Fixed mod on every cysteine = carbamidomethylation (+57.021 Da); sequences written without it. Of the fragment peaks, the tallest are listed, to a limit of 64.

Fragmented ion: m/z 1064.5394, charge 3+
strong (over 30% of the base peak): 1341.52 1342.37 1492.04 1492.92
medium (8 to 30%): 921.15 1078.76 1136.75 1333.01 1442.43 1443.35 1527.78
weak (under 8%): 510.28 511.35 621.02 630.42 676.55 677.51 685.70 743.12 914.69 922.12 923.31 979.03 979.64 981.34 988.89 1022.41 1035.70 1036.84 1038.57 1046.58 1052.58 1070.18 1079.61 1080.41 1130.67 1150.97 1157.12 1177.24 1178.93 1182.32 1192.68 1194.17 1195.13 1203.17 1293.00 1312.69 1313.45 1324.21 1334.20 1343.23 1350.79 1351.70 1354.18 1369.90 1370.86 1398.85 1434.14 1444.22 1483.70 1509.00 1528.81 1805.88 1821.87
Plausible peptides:
  HAVSDPSILDSLDLN(+0.98)EDEREVLINNINR | outside chance, 35%
  HAVSDPSILDSLDLNEDEREVLINNINR picked at isotope +1 | outside chance, 25%
  HAVSDPSILDSLDLNEDEREVLINNIN(+0.98)R | outside chance, 10%
  HAVSDPSILDSLDLNEDEREVLINN(+0.98)INR | outside chance, 10%
  none of these | outside chance, 20%
Measured neutral mass: 3190.596 Da
Fragment ions (top candidate): 630.42 [y5], 621.02 [y10++], 1369.90 [y11], 921.15 [y15++], 979.03 [y16++], 1078.76 [y18++], 1136.75 [y19++], 1341.52 [y23++], 1442.43 [y25++], 1492.04 [y26++], 1527.78 [y27++], 510.28 [b5], 1350.79 [b13], 1333.01 [y23-H2O++ or y23-NH3++]

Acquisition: Organism(s): Mus musculus. Experimental condition: run type: fraction series; material: brain; extract: whole proteome, in-gel tryptic digest; fraction: 9. Enzymatic digestion was performed using trypsin. Precursors were fragmented using CID; instrument: LTQ Orbitrap. Fragment m/z values are accurate only to about 0.5.